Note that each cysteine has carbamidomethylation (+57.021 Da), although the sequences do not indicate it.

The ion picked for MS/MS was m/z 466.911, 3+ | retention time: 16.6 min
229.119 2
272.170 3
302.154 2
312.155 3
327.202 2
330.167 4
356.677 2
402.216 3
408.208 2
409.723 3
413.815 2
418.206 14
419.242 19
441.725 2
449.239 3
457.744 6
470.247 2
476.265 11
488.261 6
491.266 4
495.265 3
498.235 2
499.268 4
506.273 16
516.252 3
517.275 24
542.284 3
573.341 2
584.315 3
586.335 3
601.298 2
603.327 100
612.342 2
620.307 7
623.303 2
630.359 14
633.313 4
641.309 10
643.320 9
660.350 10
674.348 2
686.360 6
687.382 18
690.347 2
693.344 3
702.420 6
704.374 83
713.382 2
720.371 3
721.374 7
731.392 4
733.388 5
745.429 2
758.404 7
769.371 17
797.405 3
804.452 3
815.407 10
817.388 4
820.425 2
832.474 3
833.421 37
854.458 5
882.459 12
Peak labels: 312.155: b6-H2O^2, 356.677: b7^2, 418.206: y4, 441.725: b9^2, 476.265: b5-H2O, 491.266: b10^2, 499.268: y5-H2O, 517.275: y5, 612.342: y6-H2O, 623.303: b6-H2O, 630.359: y6, 641.309: b6, 687.382: y7, 769.371: b8, 854.458: a9, 882.459: b9
Suggested sequence: HVGLSM(+15.99)AGLVADGR
Confidence in the match: 0.90
Monoisotopic mass: 1397.7085 Da
Intensity explained: 25%
Bonds covered: 5 of 13
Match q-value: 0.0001
Probably mixed in: VETPSPFR/2 at m/z 466.75, with 229.119: b2, 330.167: b3, 419.242: y3, 506.273: y4, 603.327: y5, 704.374: y6, 833.421: y7

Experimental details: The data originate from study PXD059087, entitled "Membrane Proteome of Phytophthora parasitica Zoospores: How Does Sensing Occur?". organism=Phytophthora nicotianae. Enzyme used for proteolysis: trypsin. For these measurements the instrument was timsTOF Pro.